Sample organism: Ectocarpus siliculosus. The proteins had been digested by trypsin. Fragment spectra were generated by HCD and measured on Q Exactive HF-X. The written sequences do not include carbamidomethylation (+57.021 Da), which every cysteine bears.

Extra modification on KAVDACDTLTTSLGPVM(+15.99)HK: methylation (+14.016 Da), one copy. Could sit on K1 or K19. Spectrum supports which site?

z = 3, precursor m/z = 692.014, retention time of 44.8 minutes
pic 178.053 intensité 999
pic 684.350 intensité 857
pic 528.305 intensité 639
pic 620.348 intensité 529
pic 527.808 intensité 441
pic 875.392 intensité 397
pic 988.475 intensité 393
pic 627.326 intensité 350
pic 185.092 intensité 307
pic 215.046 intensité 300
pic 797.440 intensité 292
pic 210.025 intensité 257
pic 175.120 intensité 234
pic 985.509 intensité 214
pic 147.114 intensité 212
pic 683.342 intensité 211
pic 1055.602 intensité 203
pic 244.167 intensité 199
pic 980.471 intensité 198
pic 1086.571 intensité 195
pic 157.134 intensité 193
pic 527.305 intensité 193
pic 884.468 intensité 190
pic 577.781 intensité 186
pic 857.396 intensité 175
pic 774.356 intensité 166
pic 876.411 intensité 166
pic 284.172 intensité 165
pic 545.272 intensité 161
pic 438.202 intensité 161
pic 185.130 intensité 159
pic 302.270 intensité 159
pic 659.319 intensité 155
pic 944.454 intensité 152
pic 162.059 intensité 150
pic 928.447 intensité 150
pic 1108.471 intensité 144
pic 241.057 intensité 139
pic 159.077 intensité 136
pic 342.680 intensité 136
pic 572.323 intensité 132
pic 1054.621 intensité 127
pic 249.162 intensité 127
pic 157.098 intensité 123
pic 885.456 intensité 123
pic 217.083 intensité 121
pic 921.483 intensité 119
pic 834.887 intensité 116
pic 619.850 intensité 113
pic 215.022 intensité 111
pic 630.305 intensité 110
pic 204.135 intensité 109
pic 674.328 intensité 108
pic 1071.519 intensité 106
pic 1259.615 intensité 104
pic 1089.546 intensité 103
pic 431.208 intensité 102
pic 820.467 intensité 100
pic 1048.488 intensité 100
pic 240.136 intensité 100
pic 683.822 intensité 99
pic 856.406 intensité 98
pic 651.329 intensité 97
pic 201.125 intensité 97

K1 is the site: K(+14.02)AVDACDTLTTSLGPVM(+15.99)HK. K1, not K19, is consistent with y6 at 684.350, b8 at 875.392 and b9 at 988.475.

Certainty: high, 99%
Fragment annotation: 147.114 y1, 284.172 y2, 431.208 y3, 627.326 y5, 684.350 y6, 342.680 y6^2+, 797.440 y7, 884.468 y8, 985.509 y9, 1086.571 y10, 659.319 b6, 774.356 b7, 875.392 b8, 438.202 b8^2+, 988.475 b9, 1089.546 b10, 545.272 b10^2+, 820.467 y8-CH4SO, 857.396 b8-H2O, 1071.519 b10-H2O, 1259.615 b12-H2O, 630.305 b12-H2O^2+